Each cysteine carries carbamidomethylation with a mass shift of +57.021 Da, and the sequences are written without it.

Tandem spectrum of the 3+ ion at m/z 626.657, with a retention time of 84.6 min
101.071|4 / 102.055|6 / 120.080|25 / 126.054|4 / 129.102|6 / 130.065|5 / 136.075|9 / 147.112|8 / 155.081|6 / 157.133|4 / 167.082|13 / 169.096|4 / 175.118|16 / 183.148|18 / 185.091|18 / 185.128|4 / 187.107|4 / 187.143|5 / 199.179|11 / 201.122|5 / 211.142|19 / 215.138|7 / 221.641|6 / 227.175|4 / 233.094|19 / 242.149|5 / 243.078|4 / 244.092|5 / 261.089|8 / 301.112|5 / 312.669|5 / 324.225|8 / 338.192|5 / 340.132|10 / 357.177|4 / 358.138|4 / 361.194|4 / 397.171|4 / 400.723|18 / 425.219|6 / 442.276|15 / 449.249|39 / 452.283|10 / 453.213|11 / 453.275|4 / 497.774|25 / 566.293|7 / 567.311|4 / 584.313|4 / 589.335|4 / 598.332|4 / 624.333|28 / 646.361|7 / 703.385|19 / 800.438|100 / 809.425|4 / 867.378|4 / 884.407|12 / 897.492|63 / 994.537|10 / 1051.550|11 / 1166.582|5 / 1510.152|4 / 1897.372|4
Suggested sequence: EMPILQDGPPPGGFPAVR (0.99)
Chemical formula: C85H132N22O24S
Calculated monoisotopic mass: 1876.9506 Da
Explained intensity: 82%
Cleavages seen: 13 of 17
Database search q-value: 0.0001
Neutral mass: 1876.949 Da
Fragment annotation: 175.118 y1; 442.276 y4; 221.641 y4++; 589.335 y5; 646.361 y6; 703.385 y7; 800.438 y8; 400.723 y8++; 897.492 y9; 449.249 y9++; 994.537 y10; 497.774 y10++; 1051.550 y11; 1166.582 y12; 809.425 y16++; 261.089 b2; 358.138 b3; 584.313 b5; 884.407 b8; 243.078 b2-H2O; 340.132 b3-H2O; 453.213 b4-H2O; 566.293 b5-H2O; 867.378 b8-NH3; 102.055 a1; 233.094 a2; 155.081 internal GP; 169.096 internal PA; 183.148 internal PI-CO; 199.179 internal IL-CO; 211.142 internal PI; 227.175 internal IL; 242.149 internal LQ; 244.092 internal QD; 301.112 internal QDG; 324.225 internal PIL; 357.177 internal LQD; 452.283 internal PILQ; 567.311 internal PILQD; 624.333 internal PILQDG; 101.071 imm. Q; 120.080 imm. F

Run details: This sample is of Marchantia polymorpha origin. The sample: run type: fraction series; material: thallus with rhizoids; pooled conditions: Tak-1, Tak-2, Mpfer-1, Mpmri-1; extract: strong cation exchange fractionation; fraction: SCX fraction 6. Proteolytic enzyme: trypsin. Fragmentation by HCD; spectra measured on Q Exactive Plus.